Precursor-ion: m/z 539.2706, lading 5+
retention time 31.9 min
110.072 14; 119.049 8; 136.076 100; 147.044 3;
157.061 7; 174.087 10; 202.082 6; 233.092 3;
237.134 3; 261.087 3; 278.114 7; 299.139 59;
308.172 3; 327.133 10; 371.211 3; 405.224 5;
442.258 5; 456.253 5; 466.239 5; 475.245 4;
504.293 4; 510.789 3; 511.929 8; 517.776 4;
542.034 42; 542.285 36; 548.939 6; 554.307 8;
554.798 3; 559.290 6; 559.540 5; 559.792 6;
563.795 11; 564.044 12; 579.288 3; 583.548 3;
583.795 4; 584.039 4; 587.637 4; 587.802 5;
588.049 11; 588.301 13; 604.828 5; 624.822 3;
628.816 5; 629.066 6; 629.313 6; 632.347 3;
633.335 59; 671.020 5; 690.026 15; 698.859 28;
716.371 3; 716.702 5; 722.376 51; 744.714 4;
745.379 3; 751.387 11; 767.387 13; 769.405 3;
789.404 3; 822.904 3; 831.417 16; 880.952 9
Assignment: YYNSPGLHVQHMGTSHGITRPSPR
Chance of being right: 99%
Close rivals: none
PTMs: none
Calculated monoisotopic mass: 2691.3088 Da
Matched intensity: 67%
Measured neutral mass: 2691.317 Da
Order not fixed by the main ion series: L7-H8, G17-R20, P21-R24
Identified fragments: {"110.072": "imm. H", "136.076": "imm. Y", "174.087": "int(NS-CO)", "202.082": "int(NS)", "237.134": "int(HV)", "278.114": "int(YN)", "299.139": "a2", "308.172": "int(GLH)", "327.133": "b2", "405.224": "int(PGLH)", "442.258": "y8(2+)", "456.253": "y4", "466.239": "y13(3+)", "504.293": "int(PGLHV)", "510.789": "y9(2+)", "511.929": "y14(3+)", "554.307": "y10(2+)", "587.637": "y16(3+)", "604.828": "y11(2+)", "624.822": "y12-NH3(2+)", "632.347": "int(PGLHVQ)", "633.335": "y12(2+)", "671.020": "y18(3+)", "690.026": "y19(3+)", "698.859": "y13(2+)", "722.376": "y20(3+)", "751.387": "y21(3+)", "767.387": "y14(2+)", "789.404": "y22(3+)", "822.904": "y15-NH3(2+)", "831.417": "y15(2+)", "880.952": "y16(2+)"}

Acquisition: organism=Homo sapiens. Fragmentation by HCD.